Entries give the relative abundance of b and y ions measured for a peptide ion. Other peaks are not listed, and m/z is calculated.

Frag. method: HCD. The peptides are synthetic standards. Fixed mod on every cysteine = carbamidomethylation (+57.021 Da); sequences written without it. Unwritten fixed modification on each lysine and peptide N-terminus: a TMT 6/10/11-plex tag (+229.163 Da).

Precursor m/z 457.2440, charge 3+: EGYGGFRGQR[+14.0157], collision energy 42
189.135 (75) = y1+
265.662 (4) = y4++
317.193 (9) = y2+
359.213 (35) = b1+
367.706 (4) = y6++
374.215 (72) = y3+
396.217 (7) = y7++
416.234 (100) = b2+
477.749 (4) = y8++
498.759 (7) = b7++
506.260 (35) = y9++
527.269 (2) = b8++
579.298 (26) = b3+
591.299 (3) = b9++
636.319 (25) = b4+
693.341 (32) = b5+
791.427 (1) = y7+
840.409 (5) = b6+

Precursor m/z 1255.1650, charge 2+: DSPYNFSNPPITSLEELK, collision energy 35
345.197 (26) = b1+
376.276 (43) = y1+
432.229 (24) = b2+
489.360 (19) = y2+
618.402 (17) = y3+
678.403 (10) = y10++
692.345 (13) = b4+
747.445 (13) = y4+
806.388 (27) = b5+
860.529 (9) = y5+
947.561 (18) = y6+
953.457 (26) = b6+
1040.489 (20) = b7+
1048.609 (22) = y7+
1154.532 (78) = b8+
1161.693 (5) = y8+
1251.584 (8) = b9+
1258.746 (21) = y9+
1355.798 (100) = y10+
1461.721 (4) = b11+
1469.841 (12) = y11+
1556.873 (12) = y12+
1703.942 (4) = y13+
1817.985 (5) = y14+

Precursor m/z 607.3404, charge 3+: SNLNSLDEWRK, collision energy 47
266.692 (5) = y2++
317.202 (35) = b1+
359.732 (40) = y3++
376.276 (90) = y1+
424.253 (22) = y4++
431.245 (100) = b2+
532.377 (2) = y2+
538.309 (2) = y6++
544.329 (46) = b3+
581.825 (3) = y7++
638.846 (2) = y8++
658.372 (38) = b4+
718.456 (6) = y3+
745.404 (18) = b5+
847.499 (6) = y4+
858.488 (3) = b6+
962.526 (3) = y5+
973.515 (14) = b7+
1102.558 (4) = b8+
1162.642 (2) = y7+
1276.685 (2) = y8+
1288.637 (3) = b9+

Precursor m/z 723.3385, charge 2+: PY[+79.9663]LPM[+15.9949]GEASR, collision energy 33
175.119 (93) = y1+
262.151 (33) = y2+
333.188 (100) = y3+
462.231 (13) = y4+
519.252 (66) = y5+
570.253 (28) = b2+
763.340 (43) = y7+
780.389 (7) = b4+
876.424 (8) = y8+
927.425 (27) = b5+
984.446 (6) = b6+
1113.489 (23) = b7+
1184.526 (8) = b8+
1271.558 (14) = b9+

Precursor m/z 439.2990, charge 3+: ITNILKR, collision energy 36
175.119 (100) = y1+
266.692 (4) = y2++
323.234 (6) = y3++
343.254 (30) = b1+
379.776 (7) = y4++
436.798 (7) = y5++
444.302 (21) = b2+
487.321 (36) = y6++
532.377 (3) = y2+
558.345 (73) = b3+
571.389 (36) = b6++
645.461 (3) = y3+
671.429 (27) = b4+
758.545 (1) = y4+
784.513 (9) = b5+
872.588 (2) = y5+
973.636 (7) = y6+

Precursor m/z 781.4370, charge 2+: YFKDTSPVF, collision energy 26
265.155 (2) = y2+
362.207 (16) = y3+
393.234 (8) = b1+
449.239 (1) = y4+
506.797 (72) = b4++
540.302 (3) = b2+
550.287 (1) = y5+
557.321 (13) = b5++
600.837 (47) = b6++
649.363 (9) = b7++
698.897 (100) = b8++
897.560 (1) = b3+
1012.587 (4) = b4+
1022.572 (2) = y7+
1113.635 (3) = b5+
1169.640 (5) = y8+
1200.667 (14) = b6+

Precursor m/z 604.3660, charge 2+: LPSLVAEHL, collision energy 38
269.161 (100) = y2+
343.254 (72) = b1+
398.203 (11) = y3+
440.307 (3) = b2+
469.241 (11) = y4+
527.339 (17) = b3+
538.819 (15) = b8++
568.309 (3) = y5+
640.423 (78) = b4+
739.492 (51) = b5+
810.529 (50) = b6+
865.478 (9) = y8+
939.571 (70) = b7+